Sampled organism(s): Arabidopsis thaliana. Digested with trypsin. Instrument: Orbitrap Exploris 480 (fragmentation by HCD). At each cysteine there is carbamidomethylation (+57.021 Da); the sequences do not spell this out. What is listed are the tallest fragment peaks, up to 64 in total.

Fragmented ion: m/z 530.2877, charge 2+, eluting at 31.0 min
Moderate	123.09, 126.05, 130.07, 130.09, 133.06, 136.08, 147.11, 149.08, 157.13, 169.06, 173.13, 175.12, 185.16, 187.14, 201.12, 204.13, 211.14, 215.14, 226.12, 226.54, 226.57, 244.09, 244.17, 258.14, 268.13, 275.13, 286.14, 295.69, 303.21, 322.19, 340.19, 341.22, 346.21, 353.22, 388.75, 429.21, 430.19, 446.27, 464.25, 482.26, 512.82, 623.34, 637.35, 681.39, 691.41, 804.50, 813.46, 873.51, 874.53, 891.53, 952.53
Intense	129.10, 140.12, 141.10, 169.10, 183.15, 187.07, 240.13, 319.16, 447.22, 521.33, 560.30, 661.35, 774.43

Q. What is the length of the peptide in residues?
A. 10 residues in total.

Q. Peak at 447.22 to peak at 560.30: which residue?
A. The difference is 113.08, which corresponds to leucine or isoleucine (L/I), residue mass 113.08.

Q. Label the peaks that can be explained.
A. 147.11 y1 +K, 204.13 y2 +G, 319.16 y3 +D, 447.22 y4 +Q, 560.30 y5 +I, 661.35 y6 +T, 774.43 y7 +I, 873.51 y8 +V, 187.07 b2 +EG, 286.14 b3 +V, 129.10 y1-H2O, 130.09 y1-NH3, 429.21 y4-H2O, 430.19 y4-NH3, 169.06 b2-H2O, 268.13 b3-H2O, 482.26 b5-H2O, 258.14 a3

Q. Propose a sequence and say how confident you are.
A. EGVITIQDGK (0.99)

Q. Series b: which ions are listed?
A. b2 and b3.

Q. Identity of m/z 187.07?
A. m/z 187.07 = b2; the first 2 residues (EG), charge 1+.